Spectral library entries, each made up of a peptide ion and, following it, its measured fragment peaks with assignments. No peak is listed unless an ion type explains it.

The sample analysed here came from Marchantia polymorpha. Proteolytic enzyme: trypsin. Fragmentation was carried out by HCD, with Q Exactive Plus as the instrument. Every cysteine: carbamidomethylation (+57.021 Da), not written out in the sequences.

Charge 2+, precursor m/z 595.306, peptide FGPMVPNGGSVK
104.053   3 [imm. M]
120.081   12 [imm. F]
127.087   3 [int. GP-CO]
129.102   9 [y1-H2O+]
130.086   2 [y1-NH3+]
147.112   4 [y1+]
155.081   4 [int. GP]
177.102   3 [a2+]
201.105   14 [int. PM-CO]
205.097   3 [b2+]
229.100   29 [int. PM]
286.121   8 [int. GPM]
302.149   10 [b3+]
328.168   10 [int. PMV]
385.190   5 [int. GPMV]
390.234   2 [y4+]
405.196   3 [a4+]
413.177   2 [int. PNGGS]
433.190   7 [b4+]
447.254   3 [y5+]
484.252   1 [y10-H2O++]
493.260   21 [y10++]
504.263   10 [a5+]
512.245   4 [int. PNGGSV]
532.255   4 [b5+]
561.298   3 [y6+]
640.339   4 [y7-H2O+]
641.327   4 [y7-NH3+]
658.351   100 [y7+]
757.420   23 [y8+]
888.460   11 [y9+]
Confidence in the match: 99%

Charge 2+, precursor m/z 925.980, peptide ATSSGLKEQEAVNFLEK
120.081   47 [imm. F]
129.102   100 [y1-H2O+]
130.086   33 [y1-NH3+]
147.112   51 [y1+]
155.081   62 [b2-H2O+]
173.091   18 [b2+]
242.113   21 [b3-H2O+]
258.144   51 [y2-H2O+]
276.154   67 [y2+]
389.239   48 [y3+]
499.252   20 [b6-H2O+]
536.311   27 [y4+]
551.774   20 [b11++]
650.346   53 [y5+]
658.327   24 [b13++]
667.851   24 [y11++]
731.857   36 [b14++]
749.417   19 [y6+]
752.910   20 [y13++]
774.396   25 [b8+]
796.414   23 [y14++]
820.452   39 [y7+]
839.926   58 [y15++]
890.460   17 [y16++]
902.451   27 [b9+]
916.976   51 [precursor-H2O++]
917.466   62 [precursor-NH3++]
949.509   30 [y8+]
1031.502   27 [b10+]
1077.556   27 [y9+]
1102.538   20 [b11+]
1103.537   23 [b11+ isotope]
1201.594   32 [b12+]
1206.609   62 [y10+]
1315.637   29 [b13+]
1334.682   42 [y11+]
1462.711   18 [b14+]
Confidence in the match: 99%

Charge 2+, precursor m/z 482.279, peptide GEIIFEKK
102.055   14 [imm. E]
120.081   13 [imm. F]
129.102   98 [y1-H2O+]
130.086   19 [y1-NH3+]
147.113   40 [y1+]
159.076   53 [a2+]
187.071   84 [b2+]
199.180   29 [int. II-CO]
227.174   15 [int. II]
233.164   7 [int. IF-CO]
240.134   27 [int. EK-H2O]
257.196   7 [y2-H2O+]
258.145   8 [int. EK]
261.159   9 [int. IF]
272.160   11 [a3+]
275.207   46 [y2+]
277.118   8 [int. FE]
300.154   45 [b3+]
386.238   10 [y3-H2O+]
389.247   25 [y6++]
390.201   9 [int. IFE]
404.249   15 [y3+]
405.214   7 [int. FEK]
413.238   5 [b4+]
444.759   9 [y7-H2O++]
453.769   5 [y7++]
473.274   5 [precursor-H2O++]
551.319   88 [y4+]
664.401   100 [y5+]
777.485   52 [y6+]
Confidence in the match: 99%

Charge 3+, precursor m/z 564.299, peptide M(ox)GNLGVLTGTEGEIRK
102.055   45 [imm. E]
129.102   90 [y1-H2O+]
130.086   25 [y1-NH3+]
141.065   32 [b2-CH4SO+]
147.112   58 [y1+]
159.076   28 [int. TG]
171.112   28 [int. LG]
177.068   20 [a2+]
185.164   27 [int. VL-CO]
187.071   32 [int. EG]
197.127   21 [int. LT-H2O]
205.064   80 [b2+]
213.159   20 [int. VL]
215.138   50 [int. LT]
255.108   30 [b3-CH4SO+]
270.179   26 [int. LGV]
300.156   21 [int. GEI]
319.105   54 [b3+]
416.296   30 [y3+]
416.728   23 [y7++]
445.242   40 [y8++]
486.759   31 [y9-H2O++]
495.763   81 [y9++]
524.282   31 [b6-CH4SO+]
542.964   43 [precursor-CH4SO+++]
543.302   55 [y10-H2O++]
552.304   67 [y10++]
571.254   48 [b6-NH3+]
588.277   32 [b6+]
602.361   93 [y5+]
621.344   22 [y12-H2O++]
630.351   77 [y12++]
637.361   22 [b7-CH4SO+]
686.893   31 [y13++]
731.403   60 [y6+]
772.417   22 [y15++]
832.451   31 [y7+]
889.471   100 [y8+]
990.520   85 [y9+]
1103.599   38 [y10+]
Confidence in the match: 99%